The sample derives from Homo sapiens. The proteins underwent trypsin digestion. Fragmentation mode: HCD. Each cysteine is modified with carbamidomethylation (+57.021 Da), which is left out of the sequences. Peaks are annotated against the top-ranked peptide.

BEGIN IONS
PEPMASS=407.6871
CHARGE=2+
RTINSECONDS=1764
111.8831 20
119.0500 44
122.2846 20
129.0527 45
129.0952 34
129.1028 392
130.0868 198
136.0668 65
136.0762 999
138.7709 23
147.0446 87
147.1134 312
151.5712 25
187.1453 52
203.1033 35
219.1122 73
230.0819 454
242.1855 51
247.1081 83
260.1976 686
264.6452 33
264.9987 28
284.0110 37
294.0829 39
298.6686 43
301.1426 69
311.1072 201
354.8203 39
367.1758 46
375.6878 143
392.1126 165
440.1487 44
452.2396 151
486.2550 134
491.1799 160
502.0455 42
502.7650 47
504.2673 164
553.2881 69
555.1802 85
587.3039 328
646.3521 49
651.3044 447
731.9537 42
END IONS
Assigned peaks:
y1+	147.11
y2+	260.20
y4+	504.27
y5+	651.30
b2+	311.11
b3+	440.15
b4+	555.18
y1-H2O+	129.10
y1-NH3+	130.09
y2-H2O+	242.19
y4-H2O+	486.26
y5-CH4SO+	587.30
b2-CH4SO+	247.11
b4-CH4SO+	491.18
p-CH4SO++	375.69
M(+15.99)ED internal	392.11
immonium Y	136.08
Candidate sequences:
1. YM(+15.99)EDLK (confidence 98%)
Molecular formula: C35H55N7O13S; Theoretical neutral mass: 813.3579 Da; Precursor error: +2.2 ppm; Intensity explained: 73%; Backbone bonds with an ion: 5 of 5; Species: Homo sapiens; Neutral mass: 813.360 Da; Order not fixed by the main ion series: none